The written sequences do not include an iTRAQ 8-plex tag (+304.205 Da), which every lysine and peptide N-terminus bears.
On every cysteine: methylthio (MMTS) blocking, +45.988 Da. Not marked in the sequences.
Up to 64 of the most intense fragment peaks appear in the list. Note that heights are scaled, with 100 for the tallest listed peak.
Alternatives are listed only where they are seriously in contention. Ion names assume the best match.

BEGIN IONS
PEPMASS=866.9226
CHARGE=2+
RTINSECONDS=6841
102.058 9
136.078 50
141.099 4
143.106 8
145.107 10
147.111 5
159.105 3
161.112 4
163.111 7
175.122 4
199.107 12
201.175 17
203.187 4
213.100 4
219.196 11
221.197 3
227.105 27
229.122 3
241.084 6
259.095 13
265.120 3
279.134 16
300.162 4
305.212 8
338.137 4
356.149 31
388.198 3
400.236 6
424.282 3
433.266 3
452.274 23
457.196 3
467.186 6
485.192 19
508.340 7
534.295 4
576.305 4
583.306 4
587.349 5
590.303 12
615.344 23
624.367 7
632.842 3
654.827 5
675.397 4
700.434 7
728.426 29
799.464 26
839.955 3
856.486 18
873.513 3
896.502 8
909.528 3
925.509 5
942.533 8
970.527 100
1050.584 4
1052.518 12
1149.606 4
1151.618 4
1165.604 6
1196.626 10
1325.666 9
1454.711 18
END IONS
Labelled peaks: 279.13 -> y2, 305.21 -> whole tag, 424.28 -> a1, 587.35 -> a2, 615.34 -> b2, 700.43 -> a3, 728.43 -> b3, 799.46 -> b4, 856.49 -> b5, 942.53 -> a6, 970.53 -> b6, 1196.63 -> b8, 1325.67 -> b9, 1454.71 -> b10
Suggested sequence: FYLAGNPEEEYP (firm)
Modifications: only the fixed ones
Elemental formula: C74[13C]7H113N16[15N]O25
Calculated mass: 1731.8299 Da
Precursor mass error: +0.4 ppm
Share of listed intensity explained: 41%
Cleavages seen: 8 of 11
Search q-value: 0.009
Cleavage: one end was not made by the enzyme
Order not fixed by the main ion series: F1-Y2, P7-E8, Y11-P12

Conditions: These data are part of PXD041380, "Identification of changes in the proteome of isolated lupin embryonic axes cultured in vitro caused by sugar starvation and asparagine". Species listed for the study: Lupinus albus and Lupinus mutabilis. Sample details: material: embryonic axes; time: 96 h in vitro culture; medium: Heller medium. Protease: trypsin. Spectra from Q Exactive.